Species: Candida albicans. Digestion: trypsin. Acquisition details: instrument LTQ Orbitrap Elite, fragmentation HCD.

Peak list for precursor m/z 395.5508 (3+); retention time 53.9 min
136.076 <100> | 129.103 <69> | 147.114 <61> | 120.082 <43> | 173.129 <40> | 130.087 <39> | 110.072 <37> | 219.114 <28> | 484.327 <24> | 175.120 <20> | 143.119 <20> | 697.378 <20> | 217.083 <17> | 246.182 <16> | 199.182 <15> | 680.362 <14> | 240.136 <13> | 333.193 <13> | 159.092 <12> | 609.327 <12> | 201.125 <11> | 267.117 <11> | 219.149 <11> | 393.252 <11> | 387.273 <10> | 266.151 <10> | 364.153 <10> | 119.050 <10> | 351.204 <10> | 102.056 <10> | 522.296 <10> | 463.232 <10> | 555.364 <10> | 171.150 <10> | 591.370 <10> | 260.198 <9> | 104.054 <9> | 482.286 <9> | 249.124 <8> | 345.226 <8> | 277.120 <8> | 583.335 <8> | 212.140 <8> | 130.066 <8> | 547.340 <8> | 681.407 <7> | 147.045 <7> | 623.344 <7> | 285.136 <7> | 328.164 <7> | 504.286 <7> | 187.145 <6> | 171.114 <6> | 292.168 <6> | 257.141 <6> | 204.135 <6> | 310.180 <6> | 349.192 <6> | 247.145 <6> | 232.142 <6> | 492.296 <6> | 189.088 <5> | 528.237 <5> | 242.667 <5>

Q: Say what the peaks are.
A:
147.114 → y1
246.182 → y2
393.252 → y3
522.296 → y4
609.327 → y5
292.168 → b2
349.192 → b3
463.232 → b4
129.103 → y1-H2O
130.087 → y1-NH3
504.286 → y4-H2O
364.153 → int. SEF
102.056 → immonium E
120.082 → immonium F
136.076 → immonium Y

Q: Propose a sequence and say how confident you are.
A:
1. YKGNLSEFVK, 0.99

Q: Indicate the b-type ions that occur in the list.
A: b2, b3 and b4.

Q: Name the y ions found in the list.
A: y1, y2, y3, y4 and y5.

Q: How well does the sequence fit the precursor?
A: Since the calculated m/z is 395.5485, the error works out to +5.8 ppm.